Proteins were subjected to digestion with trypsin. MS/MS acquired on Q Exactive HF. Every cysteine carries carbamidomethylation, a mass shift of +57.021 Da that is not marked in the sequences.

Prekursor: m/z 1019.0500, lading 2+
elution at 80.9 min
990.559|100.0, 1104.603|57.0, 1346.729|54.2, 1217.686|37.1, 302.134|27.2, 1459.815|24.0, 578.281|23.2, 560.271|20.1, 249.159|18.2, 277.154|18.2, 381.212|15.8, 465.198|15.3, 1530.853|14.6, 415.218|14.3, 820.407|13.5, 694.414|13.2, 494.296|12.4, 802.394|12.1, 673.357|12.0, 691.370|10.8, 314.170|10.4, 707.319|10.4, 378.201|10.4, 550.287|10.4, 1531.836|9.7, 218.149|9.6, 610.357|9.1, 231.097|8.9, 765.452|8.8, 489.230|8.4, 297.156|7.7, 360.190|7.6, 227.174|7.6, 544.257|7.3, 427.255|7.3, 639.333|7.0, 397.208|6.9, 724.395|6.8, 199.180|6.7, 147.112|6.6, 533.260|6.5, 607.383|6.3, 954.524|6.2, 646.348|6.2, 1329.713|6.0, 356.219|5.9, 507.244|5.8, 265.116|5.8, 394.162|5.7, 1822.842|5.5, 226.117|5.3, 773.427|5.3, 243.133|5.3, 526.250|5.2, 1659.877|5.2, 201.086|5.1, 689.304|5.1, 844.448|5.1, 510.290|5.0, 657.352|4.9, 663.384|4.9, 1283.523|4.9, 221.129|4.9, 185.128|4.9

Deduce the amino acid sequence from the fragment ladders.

Charge 2+ and m/z 1019.0500 put the neutral mass of the precursor at 2036.085 Da.

For the y series, read from the C-terminus and start from water plus a proton (19.018):
y1 147.112: +128.094 = K
y2 218.149: +71.037 = A
y3 381.212: +163.063 = Y
y4 494.296: +113.084 = L/I
y5 607.383: +113.087 = L/I
y6 694.414: +87.031 = S
y7 765.452: +71.038 = A
y9 990.559: +225.107 = possibly P + Q
y10 1104.603: +114.044 = N
y11 1217.686: +113.083 = L/I
y12 1346.729: +129.043 = E
y13 1459.815: +113.086 = L/I
y14 1530.853: +71.038 = A
Whole peptide (MH+) minus the last y ion: 506.24 = a stretch that the mass alone does not identify

In the b series, reading runs from the N-terminus and begins at a proton (1.007):
b2 277.154: +276.147 = possibly L/I + Y
b3 378.201: +101.047 = T
b4 507.244: +129.043 = E
b5 578.281: +71.037 = A
b6 691.370: +113.089 = L/I
b7 820.407: +129.037 = E

From these steps alone: (276.147 Da)TEALELN(225.107 Da)ASLLYAK. I and L are not distinguished.

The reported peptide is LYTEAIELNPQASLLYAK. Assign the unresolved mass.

The gap of 276.147 is LY, calculated 276.147.
The gap of 225.107 is PQ, calculated 225.111.
Whole peptide: calculated 2036.083 Da, measured 2036.085.

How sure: confident, 99%
Identified fragments: y1 = 147.112, int. AI = 185.128, int. LL-CO = 199.180, int. EA = 201.086, y2 = 218.149, int. PQ = 226.117, int. LL = 227.174, int. TE = 231.097, int. IE = 243.133, a2 = 249.159, int. YT = 265.116, b2 = 277.154, int. PQA = 297.156, int. TEA = 302.134, int. EAI = 314.170, int. IEL = 356.219, b3-H2O = 360.190, b3 = 378.201, y3 = 381.212, int. YTE = 394.162, int. TEAI = 415.218, int. AIEL = 427.255, int. YTEA = 465.198, b4-H2O = 489.230, y4 = 494.296, b4 = 507.244, a5 = 550.287, b5-H2O = 560.271, b5 = 578.281, y5 = 607.383, int. PQASLL = 610.357, b6-H2O = 673.357, b6 = 691.370, y6 = 694.414, y7 = 765.452, b7-H2O = 802.394, b7 = 820.407, y9 = 990.559, y10 = 1104.603, y11 = 1217.686, y12-NH3 = 1329.713, y12 = 1346.729, y13 = 1459.815, y14 = 1530.853